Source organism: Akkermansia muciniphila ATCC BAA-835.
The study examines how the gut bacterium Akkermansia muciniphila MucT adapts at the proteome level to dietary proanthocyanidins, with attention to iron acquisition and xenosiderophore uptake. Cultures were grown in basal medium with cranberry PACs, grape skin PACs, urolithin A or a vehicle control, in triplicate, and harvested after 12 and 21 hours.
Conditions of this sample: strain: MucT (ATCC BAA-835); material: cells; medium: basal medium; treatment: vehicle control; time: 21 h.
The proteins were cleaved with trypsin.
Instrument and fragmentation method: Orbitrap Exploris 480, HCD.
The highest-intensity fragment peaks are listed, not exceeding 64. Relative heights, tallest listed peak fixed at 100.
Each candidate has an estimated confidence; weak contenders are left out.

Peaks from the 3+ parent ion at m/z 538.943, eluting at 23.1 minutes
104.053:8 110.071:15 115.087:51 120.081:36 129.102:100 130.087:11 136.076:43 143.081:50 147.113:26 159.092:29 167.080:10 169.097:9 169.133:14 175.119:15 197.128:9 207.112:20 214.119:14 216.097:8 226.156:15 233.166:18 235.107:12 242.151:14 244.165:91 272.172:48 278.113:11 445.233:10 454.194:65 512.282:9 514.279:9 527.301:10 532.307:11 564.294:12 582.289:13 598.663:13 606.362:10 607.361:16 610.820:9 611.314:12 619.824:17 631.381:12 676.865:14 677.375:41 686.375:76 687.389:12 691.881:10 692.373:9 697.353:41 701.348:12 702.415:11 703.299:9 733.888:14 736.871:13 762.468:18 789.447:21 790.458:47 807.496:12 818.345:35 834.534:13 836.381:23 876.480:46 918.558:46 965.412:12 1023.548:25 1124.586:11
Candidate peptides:
#1 AAAYNTFSSAVDKAAK: very strong, 99%
PTMs: none
Matched intensity: 36%
Protein: Small ribosomal subunit protein bS20 (rpsT, B2UM23)
Position in protein: 48-63
Species: Akkermansia muciniphila
Annotation: 115.087: a2 | 120.081: immonium F | 129.102: y1-H2O | 130.087: y1-NH3 | 136.076: immonium Y | 143.081: b2 | 147.113: y1 | 214.119: b3 | 512.282: y10²⁺ | 532.307: y5 | 610.820: y12-H2O²⁺ | 611.314: y12-NH3²⁺ | 619.824: y12²⁺ | 631.381: y6 | 701.348: y13²⁺ | 702.415: y7 | 736.871: y14²⁺ | 789.447: y8 | 876.480: y9 | 1023.548: y10 | 1124.586: y11